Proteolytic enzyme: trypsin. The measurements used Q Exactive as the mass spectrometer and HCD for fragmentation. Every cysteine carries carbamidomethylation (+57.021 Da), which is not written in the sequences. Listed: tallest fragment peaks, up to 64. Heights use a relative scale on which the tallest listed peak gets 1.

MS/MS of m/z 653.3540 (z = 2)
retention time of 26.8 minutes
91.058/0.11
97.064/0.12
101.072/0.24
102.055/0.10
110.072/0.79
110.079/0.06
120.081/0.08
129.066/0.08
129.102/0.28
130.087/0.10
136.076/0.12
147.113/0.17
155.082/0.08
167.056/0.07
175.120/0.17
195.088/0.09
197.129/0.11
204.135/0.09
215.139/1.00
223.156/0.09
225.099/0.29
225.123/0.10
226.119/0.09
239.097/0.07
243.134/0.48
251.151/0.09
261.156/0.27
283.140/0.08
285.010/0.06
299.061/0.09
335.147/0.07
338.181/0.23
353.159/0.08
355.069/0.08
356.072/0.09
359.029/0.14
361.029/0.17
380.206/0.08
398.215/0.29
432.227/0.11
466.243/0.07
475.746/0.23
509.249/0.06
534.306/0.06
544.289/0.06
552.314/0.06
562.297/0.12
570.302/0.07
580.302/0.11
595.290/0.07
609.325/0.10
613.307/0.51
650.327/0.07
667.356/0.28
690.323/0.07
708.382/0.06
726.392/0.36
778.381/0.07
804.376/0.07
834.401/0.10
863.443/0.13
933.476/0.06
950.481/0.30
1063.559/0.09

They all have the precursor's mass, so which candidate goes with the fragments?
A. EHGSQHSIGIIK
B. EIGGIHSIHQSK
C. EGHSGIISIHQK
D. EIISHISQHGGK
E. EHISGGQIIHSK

Candidate D: EIISHISQHGGK.

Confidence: 0.99
What each peak is: 101.07 [imm(Q)], 102.06 [a1], 110.07 [imm(H)], 129.10 [y1-H2O], 130.09 [y1-NH3], 147.11 [y1], 195.09 [internal-HG], 204.14 [y2], 215.14 [a2], 223.16 [internal-HI-CO], 225.10 [internal-SH], 225.12 [b2-H2O], 243.13 [b2], 251.15 [internal-HI], 261.16 [y3], 335.15 [internal-SQH-H2O], 338.18 [internal-ISH], 353.16 [internal-SQH], 380.21 [y4-H2O], 398.22 [y4], 432.23 [y8^2], 466.24 [internal-HISQ], 475.75 [y9^2], 509.25 [y5-NH3], 552.31 [a5], 562.30 [b5-H2O], 580.30 [b5], 595.29 [y6-H2O], 613.31 [y6], 708.38 [y7-H2O], 726.39 [y7], 863.44 [y8], 950.48 [y9], 1063.56 [y10]